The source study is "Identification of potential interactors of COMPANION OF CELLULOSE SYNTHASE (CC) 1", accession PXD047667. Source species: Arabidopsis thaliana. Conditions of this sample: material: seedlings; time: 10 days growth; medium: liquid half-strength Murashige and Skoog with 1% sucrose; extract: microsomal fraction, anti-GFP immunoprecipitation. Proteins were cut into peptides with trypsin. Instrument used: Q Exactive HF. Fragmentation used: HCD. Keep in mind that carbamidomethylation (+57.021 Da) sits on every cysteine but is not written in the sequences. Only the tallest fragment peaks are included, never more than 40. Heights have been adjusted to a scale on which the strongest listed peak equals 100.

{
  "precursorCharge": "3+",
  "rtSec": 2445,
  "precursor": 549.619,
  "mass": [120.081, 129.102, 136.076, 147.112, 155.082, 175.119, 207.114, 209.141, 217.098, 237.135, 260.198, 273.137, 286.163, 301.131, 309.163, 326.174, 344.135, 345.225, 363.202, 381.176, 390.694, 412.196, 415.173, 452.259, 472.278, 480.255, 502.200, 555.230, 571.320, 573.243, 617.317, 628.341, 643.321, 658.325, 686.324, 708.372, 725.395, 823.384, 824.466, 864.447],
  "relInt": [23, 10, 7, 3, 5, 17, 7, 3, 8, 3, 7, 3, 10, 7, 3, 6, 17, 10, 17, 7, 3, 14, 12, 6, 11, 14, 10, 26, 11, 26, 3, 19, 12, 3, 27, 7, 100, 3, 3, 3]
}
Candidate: (carb)-YHASAIHVPGPEVAR
Chance of being right: 0.90
Mods: carbamylation on the N-terminus; Chemical formula: C73H111N23O21; Matched intensity: 74%; Backbone bonds with an ion: 11 of 14; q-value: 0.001; Measured neutral mass: 1645.835 Da
Fragment ions: {"y7": 725.395, "b6": 686.324, "b5-H2O": 555.230, "b5": 573.243, "y6": 628.341, "b2": 344.135, "y7^2": 363.202, "y1": 175.119, "b7^2": 412.196, "b3": 415.173, "y5": 571.320, "b4": 502.200, "y5^2": 286.163, "y3": 345.225, "imm Y": 136.076, "int(PGPE)": 381.176, "y7-NH3": 708.372, "int(PEV)": 326.174, "int(PG)": 155.082, "int(HV-CO)": 209.141, "int(HV)": 237.135, "y8": 824.466, "b7": 823.384}